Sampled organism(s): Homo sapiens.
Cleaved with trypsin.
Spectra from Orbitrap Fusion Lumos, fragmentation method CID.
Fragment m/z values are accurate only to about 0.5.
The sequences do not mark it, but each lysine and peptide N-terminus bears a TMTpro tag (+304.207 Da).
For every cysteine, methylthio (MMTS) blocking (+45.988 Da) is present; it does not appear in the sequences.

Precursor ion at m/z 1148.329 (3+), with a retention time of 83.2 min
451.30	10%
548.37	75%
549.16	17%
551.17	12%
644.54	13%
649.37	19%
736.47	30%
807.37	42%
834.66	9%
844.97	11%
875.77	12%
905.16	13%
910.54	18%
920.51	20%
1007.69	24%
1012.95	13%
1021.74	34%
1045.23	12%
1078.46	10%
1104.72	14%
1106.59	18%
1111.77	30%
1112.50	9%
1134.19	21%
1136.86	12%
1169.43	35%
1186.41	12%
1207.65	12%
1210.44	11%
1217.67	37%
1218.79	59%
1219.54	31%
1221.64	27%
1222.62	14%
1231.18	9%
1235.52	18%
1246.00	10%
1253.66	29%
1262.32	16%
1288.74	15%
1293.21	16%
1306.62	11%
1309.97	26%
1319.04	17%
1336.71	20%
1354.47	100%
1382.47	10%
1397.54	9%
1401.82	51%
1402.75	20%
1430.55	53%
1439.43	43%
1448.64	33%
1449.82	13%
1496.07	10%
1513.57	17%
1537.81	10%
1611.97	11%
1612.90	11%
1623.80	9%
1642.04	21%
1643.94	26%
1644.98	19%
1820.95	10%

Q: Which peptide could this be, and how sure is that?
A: {"ILLSQTTGVAIPLHASSLDDVSLASTPK": "confident, 99%"}

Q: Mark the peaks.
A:
y1	451.30
y2	548.37
b3	644.54
y3	649.37
y4	736.47
y5	807.37
b15++	910.54
y6	920.51
y7	1007.69
y17++	1021.74
b18-H2O++	1045.23
y18++	1078.46
y19-H2O++	1104.72
y8	1106.59
b19++	1111.77
b20++	1169.43
b9	1217.67
b21++	1218.79
y9	1221.64
y9 isotope	1222.62
b22-NH3++ or b22-H2O++	1253.66
b22++	1262.32
b10	1288.74
y23++	1293.21
b23++	1319.04
y10	1336.71
b24++	1354.47
b11	1401.82
b11 isotope	1402.75
b26-H2O++	1439.43
b26++	1448.64
y11	1449.82
y27++	1513.57
b13	1611.97
b13 isotope	1612.90
y13	1623.80

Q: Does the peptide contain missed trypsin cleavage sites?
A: Missed sites: 0.

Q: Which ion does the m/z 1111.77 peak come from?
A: That peak, m/z 1111.77, is b19++: the first 19 residues (ILLSQTTGVAIPLHASSLD), charge 2+.

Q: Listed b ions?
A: b3, b9, b10, b11, b13, b15, b19, b20, b21, b22, b23, b24 and b26.

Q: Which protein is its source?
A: Nucleoprotein TPR (TPR, P12270), residues 616 to 643.